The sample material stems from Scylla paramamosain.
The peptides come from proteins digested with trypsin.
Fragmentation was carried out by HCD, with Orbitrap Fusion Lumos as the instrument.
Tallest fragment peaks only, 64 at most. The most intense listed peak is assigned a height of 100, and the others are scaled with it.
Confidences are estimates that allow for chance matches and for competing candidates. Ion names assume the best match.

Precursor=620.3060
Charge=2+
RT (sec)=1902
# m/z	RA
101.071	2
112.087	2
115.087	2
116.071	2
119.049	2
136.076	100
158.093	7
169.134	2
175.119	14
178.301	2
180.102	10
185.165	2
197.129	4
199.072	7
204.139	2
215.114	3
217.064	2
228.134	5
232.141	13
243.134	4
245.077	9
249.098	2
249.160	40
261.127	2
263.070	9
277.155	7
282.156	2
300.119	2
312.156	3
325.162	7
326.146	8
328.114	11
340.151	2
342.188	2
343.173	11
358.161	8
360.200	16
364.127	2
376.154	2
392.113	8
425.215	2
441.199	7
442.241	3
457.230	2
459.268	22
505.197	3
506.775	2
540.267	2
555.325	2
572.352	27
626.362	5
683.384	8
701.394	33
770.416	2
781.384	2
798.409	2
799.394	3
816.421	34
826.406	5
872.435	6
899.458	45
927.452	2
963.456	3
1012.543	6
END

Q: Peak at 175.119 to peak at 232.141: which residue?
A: Between the peaks lies a gap of 57.022, matching glycine (G), for which the residue mass is 57.021.

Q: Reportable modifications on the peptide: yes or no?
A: Yes, oxidation on M3.

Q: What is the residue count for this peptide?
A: 10 residues.

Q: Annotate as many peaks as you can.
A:
mz,ion
175.119,y1+
232.141,y2+
360.200,y3+
459.268,y4+
572.352,y5+
701.394,y6+
816.421,y7+
963.456,y8+
277.155,b2+
158.093,y1-NH3+
215.114,y2-NH3+
342.188,y3-H2O+
343.173,y3-NH3+
442.241,y4-NH3+
555.325,y5-NH3+
683.384,y6-H2O+
798.409,y7-H2O+
799.394,y7-NH3+
899.458,y8-CH4SO+
1012.543,y9-CH4SO+
249.160,a2+
228.134,VQ internal
243.134,EL internal
245.077,DE internal
261.127,LM[+15.9949] internal
263.070,M[+15.9949]D internal
340.151,DEL-H2O internal
358.161,DEL internal
376.154,LM[+15.9949]D internal
392.113,M[+15.9949]DE internal
457.230,DELV internal
505.197,LM[+15.9949]DE internal
101.071,Q immonium
112.087,R-NH3 immonium
136.076,Y immonium

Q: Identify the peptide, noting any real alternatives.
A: YLM[+15.9949]DELVQGR - very high

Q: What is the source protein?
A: Cryptocyanin (O3P69_003807, A0AAW0UDJ7), residues 78 to 87.